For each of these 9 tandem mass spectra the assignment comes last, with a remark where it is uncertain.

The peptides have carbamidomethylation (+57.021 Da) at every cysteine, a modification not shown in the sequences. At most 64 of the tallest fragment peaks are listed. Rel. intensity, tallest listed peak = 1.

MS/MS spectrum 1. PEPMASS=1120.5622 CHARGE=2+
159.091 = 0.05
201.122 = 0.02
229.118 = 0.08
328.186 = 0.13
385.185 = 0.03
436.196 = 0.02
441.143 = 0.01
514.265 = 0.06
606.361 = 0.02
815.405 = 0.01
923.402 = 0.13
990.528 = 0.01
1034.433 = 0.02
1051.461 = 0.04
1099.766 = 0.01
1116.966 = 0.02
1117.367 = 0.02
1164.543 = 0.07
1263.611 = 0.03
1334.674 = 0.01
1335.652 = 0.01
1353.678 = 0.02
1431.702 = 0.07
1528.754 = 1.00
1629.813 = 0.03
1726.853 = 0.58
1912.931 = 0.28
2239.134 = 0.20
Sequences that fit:
1) DLVWPTPPAVLQPFQDTCR - firm, 99%
Molecular formula: C102H154N26O29S
Theoretical neutral mass: 2239.1096 Da
Explained intensity: 89%
Bond coverage: 11 of 18
Labelled peaks:
immonium W 159.091
a(2) 201.122
b(2) 229.118
b(3) 328.186
internal WPT 385.185
y(3) 436.196
b(4) 514.265
internal PPAVLQ 606.361
y(14) 2+ 815.405
y(7) 923.402
y(8)-NH3 1034.433
y(8) 1051.461
y(9) 1164.543
y(10) 1263.611
y(12) 1431.702
y(13) 1528.754
y(14) 1629.813
y(15) 1726.853
y(16) 1912.931

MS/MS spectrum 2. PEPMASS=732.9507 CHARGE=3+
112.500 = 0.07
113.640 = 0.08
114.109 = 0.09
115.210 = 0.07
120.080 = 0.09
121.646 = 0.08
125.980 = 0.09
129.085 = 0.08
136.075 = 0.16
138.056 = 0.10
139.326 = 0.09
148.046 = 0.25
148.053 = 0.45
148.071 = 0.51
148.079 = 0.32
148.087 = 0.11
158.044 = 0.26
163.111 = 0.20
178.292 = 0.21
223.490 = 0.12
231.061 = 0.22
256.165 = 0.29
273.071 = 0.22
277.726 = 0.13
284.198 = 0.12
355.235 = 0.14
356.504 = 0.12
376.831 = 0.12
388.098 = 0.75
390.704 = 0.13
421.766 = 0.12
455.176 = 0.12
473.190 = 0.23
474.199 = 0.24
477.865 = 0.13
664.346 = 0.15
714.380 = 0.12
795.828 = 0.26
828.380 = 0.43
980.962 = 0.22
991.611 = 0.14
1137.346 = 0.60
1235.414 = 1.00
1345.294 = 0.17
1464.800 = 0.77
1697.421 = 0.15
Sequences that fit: none found

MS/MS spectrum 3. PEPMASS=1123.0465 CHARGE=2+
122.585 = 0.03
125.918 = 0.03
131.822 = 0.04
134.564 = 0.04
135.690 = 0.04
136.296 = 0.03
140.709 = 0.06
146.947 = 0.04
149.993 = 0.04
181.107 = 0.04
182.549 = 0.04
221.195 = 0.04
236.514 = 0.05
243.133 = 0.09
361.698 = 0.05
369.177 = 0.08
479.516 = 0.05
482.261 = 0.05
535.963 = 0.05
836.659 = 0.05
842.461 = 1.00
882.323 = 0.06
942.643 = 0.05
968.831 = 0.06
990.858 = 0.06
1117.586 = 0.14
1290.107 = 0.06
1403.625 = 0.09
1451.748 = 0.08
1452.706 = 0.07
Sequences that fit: no peptide assigned

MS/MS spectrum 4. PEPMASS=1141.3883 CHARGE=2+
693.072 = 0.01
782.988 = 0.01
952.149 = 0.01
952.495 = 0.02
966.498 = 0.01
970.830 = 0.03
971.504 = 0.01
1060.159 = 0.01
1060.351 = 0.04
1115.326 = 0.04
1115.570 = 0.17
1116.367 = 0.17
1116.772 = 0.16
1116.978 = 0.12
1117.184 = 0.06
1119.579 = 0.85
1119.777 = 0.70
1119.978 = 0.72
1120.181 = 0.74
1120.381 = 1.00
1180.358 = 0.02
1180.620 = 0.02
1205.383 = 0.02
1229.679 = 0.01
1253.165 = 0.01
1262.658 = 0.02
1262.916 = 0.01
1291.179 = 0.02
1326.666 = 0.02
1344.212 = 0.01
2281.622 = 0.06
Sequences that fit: not identified

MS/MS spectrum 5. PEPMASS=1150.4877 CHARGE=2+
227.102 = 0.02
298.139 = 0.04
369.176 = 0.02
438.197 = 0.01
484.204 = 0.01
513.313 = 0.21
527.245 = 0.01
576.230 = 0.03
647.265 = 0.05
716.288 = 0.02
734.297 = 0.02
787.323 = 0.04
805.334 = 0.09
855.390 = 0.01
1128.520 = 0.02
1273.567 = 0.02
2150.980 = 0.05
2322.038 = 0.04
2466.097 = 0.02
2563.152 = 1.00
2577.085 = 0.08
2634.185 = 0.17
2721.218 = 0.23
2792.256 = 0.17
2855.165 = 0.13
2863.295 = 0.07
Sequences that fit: unknown

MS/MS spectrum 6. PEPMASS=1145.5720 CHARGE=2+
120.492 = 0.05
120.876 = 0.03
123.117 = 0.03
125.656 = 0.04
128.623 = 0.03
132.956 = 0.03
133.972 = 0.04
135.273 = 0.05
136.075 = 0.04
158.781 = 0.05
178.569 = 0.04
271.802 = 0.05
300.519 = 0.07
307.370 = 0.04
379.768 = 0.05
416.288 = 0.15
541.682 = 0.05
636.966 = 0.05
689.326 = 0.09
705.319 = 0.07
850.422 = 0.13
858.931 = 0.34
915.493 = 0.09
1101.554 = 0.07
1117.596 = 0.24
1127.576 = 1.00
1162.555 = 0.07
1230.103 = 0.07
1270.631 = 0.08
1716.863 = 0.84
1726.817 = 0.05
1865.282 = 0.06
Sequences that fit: unknown

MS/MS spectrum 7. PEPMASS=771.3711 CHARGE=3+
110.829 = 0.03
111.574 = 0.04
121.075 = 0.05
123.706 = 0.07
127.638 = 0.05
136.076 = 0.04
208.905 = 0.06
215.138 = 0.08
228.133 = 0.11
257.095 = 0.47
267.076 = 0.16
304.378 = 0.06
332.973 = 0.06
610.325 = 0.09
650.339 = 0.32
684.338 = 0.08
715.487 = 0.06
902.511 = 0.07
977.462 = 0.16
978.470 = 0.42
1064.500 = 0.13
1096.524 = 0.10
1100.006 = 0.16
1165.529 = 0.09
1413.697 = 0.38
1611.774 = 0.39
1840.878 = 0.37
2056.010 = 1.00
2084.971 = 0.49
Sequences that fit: no reliable match

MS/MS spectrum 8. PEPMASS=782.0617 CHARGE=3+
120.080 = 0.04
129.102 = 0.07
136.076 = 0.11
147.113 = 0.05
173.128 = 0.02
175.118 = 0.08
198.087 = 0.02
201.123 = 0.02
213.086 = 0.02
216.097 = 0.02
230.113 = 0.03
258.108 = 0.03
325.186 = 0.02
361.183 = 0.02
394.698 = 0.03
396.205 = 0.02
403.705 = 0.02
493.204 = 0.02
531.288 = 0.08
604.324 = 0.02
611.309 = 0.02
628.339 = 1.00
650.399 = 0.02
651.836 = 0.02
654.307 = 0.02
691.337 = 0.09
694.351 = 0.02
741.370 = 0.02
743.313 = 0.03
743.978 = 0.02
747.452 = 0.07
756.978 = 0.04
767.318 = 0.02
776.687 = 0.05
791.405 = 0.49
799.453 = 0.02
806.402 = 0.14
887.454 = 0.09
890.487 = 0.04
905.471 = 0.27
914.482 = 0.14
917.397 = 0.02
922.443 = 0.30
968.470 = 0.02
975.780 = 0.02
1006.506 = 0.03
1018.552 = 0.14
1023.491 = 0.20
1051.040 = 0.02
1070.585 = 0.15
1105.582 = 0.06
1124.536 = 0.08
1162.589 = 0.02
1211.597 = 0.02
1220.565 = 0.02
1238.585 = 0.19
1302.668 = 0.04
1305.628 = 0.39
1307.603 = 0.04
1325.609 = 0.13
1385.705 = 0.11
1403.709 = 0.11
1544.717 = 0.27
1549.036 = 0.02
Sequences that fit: unknown

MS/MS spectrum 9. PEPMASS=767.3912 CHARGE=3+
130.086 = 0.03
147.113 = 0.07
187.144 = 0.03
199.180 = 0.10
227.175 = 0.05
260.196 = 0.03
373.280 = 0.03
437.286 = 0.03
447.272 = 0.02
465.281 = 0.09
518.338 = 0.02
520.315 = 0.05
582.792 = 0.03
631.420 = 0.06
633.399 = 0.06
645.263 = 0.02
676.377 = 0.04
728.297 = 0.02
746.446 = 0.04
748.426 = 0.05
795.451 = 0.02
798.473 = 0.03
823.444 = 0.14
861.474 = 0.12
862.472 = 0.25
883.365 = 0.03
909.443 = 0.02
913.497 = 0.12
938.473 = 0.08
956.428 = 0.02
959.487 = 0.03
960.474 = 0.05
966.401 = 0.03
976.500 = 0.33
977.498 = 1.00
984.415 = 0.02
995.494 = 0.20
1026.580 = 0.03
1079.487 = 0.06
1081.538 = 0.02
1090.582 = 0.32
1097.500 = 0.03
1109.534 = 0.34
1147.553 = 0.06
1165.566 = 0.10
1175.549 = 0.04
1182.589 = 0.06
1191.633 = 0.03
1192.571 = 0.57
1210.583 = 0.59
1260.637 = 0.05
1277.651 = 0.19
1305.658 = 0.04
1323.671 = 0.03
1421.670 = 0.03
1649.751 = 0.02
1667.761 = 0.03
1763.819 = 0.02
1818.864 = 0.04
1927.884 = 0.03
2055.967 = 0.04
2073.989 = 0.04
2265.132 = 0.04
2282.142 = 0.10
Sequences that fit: none found

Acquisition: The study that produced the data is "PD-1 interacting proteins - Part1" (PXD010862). Species of origin: Mus musculus. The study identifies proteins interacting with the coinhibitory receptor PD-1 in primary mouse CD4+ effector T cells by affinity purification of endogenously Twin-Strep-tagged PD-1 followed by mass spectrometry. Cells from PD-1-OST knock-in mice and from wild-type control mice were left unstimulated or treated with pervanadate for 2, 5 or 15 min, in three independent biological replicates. The peptides come from proteins digested with trypsin. The data come from Orbitrap Fusion Lumos. Fragment peaks have been charge-reduced to 1+ wherever their charge could be determined.